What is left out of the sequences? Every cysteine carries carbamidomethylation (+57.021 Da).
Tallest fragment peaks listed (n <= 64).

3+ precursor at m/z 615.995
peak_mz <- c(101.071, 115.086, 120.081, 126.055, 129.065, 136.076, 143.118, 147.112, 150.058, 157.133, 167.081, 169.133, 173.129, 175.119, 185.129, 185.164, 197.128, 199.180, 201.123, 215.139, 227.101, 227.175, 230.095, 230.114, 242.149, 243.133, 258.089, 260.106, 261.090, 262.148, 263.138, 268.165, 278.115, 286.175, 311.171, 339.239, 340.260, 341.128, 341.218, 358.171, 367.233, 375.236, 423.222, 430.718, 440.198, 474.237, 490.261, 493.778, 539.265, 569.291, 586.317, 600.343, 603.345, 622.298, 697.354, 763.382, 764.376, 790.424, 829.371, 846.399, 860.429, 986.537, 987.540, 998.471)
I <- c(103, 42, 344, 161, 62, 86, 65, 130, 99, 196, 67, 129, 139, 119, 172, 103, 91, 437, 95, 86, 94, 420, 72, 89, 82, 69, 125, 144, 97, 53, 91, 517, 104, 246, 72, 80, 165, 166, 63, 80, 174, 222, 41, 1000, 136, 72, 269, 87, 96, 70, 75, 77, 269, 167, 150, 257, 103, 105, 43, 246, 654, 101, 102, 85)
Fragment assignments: 101.071 = Q immonium, 173.129 = int(LS-CO), 175.119 = y1, 199.180 = a2, 201.123 = int(LS), 227.175 = b2, 230.095 = int(PC-CO), 230.114 = int(QT), 258.089 = int(PC), 262.148 = y2, 340.260 = b3, 341.218 = int(LVQ), 375.236 = y3, 430.718 = y7^2, 474.237 = y8^2, 490.261 = y4, 586.317 = y5-NH3, 603.345 = y5, 763.382 = y6, 860.429 = y7
Call: LLLVQTGSSSPCLDLSR (99%)
Mods: only the fixed ones
Measured neutral mass: 1844.963 Da
Stretches of unproven order: V4-S9

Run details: organism=Homo sapiens. The sample: material: colorectal tissue, microdissected cells (FFPE); clinical group: normal mucosa. Protein cleavage by trypsin. Peptides were fragmented with HCD.